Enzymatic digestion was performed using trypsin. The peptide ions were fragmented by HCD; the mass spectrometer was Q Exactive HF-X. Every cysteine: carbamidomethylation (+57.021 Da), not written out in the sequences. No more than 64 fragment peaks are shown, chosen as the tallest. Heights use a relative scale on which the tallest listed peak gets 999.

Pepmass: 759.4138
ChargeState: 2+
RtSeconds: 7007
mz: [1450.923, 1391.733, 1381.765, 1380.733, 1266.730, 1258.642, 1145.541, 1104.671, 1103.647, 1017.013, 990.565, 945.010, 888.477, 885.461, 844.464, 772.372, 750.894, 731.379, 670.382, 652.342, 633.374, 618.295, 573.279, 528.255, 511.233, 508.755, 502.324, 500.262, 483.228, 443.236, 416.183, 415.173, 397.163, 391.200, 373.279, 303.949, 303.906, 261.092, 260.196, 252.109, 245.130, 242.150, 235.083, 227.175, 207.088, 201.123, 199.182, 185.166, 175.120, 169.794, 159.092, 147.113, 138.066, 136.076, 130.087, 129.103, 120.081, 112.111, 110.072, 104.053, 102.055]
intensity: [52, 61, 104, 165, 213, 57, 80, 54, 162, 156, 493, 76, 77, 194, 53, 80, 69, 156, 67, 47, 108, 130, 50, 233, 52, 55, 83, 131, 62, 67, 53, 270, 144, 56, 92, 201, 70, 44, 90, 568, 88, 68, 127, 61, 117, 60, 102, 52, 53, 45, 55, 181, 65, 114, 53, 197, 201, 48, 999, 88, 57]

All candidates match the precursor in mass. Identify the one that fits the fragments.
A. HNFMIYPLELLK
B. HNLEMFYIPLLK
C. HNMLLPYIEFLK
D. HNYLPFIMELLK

The answer is HNYLPFIMELLK, option D.

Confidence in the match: 99%
Peak labels: 110.072: immonium H | 252.109: b2 | 990.565: y8 | 415.173: b3 | 528.255: b4 | 1266.730: y10 | 120.081: immonium F | 129.103: y1-18 | 885.461: b7 | 147.113: y1 | 1380.733: y11 | 1103.647: y9 | 731.379: internal-PFIMEL | 397.163: b3-18 | 500.262: a4 | 618.295: internal-PFIME | 235.083: b2-17 | 136.076: immonium Y | 633.374: y5 | 199.182: internal-LL-28 | 373.279: y3 | 260.196: y2 | 245.130: internal-PF | 104.053: immonium M | 502.324: y4 | 1145.541: b9 | 772.372: b6 | 750.894: p-17^2+ | 443.236: b7^2+ | 227.175: internal-LL | 102.055: immonium E | 1258.642: b10 | 391.200: internal-NYL | 508.755: b8^2+ | 130.087: y1-17 | 511.233: b4-17 | 573.279: b9^2+ | 261.092: internal-ME